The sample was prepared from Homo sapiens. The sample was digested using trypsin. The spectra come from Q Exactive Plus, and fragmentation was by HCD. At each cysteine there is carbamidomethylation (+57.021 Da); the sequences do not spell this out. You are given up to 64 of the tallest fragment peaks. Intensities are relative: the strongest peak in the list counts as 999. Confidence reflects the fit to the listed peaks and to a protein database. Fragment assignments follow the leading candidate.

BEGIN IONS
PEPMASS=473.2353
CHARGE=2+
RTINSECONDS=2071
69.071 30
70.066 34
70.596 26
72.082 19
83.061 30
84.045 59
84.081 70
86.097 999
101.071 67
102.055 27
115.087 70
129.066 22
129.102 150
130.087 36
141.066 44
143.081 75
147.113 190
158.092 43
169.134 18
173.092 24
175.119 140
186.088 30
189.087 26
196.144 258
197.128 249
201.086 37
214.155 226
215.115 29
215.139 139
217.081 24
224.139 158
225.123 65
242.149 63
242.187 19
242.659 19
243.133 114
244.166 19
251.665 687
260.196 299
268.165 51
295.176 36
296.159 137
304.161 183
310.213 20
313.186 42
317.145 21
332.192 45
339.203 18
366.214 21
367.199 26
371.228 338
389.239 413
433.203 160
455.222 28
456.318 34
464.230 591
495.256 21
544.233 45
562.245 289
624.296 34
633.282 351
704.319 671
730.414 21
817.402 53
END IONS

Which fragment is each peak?
- 175.119: y_1
- 304.161: y_2
- 433.203: y_3
- 562.245: y_4
- 633.282: y_5
- 317.145: y_5 2+
- 704.319: y_6
- 817.402: y_7
- 242.149: b_2
- 313.186: b_3
- 158.092: y_1-NH3
- 544.233: y_4-H2O
- 224.139: b_2-H2O
- 225.123: b_2-NH3
- 295.176: b_3-H2O
- 296.159: b_3-NH3
- 366.214: b_4-H2O
- 367.199: b_4-NH3
- 495.256: b_5-H2O
- 624.296: b_6-H2O
- 101.071: a_1
- 214.155: a_2
- 464.230: p-H2O 2+
- 115.087: internal AA-CO
- 143.081: internal AA
- 173.092: internal AE-CO
- 201.086: internal AE
- 84.045: imm E-H2O
- 86.097: imm L/I
- 102.055: imm E

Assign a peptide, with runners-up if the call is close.
QLAAEEER
Confidence: 99%